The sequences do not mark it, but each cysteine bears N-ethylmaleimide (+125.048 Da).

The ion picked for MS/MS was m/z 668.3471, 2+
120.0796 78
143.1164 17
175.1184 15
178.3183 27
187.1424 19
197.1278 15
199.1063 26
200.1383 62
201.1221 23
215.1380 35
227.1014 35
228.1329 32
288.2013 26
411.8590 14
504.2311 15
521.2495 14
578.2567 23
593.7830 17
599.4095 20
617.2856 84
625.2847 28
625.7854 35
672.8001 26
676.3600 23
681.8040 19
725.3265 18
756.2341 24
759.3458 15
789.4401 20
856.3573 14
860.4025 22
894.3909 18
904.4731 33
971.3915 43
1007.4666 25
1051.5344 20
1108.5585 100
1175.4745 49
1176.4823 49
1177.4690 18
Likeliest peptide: NLGFDITTADLR (0.99)
Mods: none
Molecular formula: C58H94N16O20
Monoisotopic mass: 1334.6830 Da
Bonds covered: 7 of 11
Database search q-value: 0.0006
Neutral mass: 1334.680 Da
Stretches of unproven order: N1-L2, T7-D10
Assigned peaks: 120.0796 [imm(F)]; 175.1184 [y1]; 200.1383 [a2]; 228.1329 [b2]; 288.2013 [y2]; 676.3600 [y6]; 789.4401 [y7]; 904.4731 [y8]; 1051.5344 [y9]; 1108.5585 [y10]

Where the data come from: Organisms in this study: Yarrowia lipolytica and Rhodotorula toruloides. Protease for the digest: trypsin. Fragmentation method: HCD.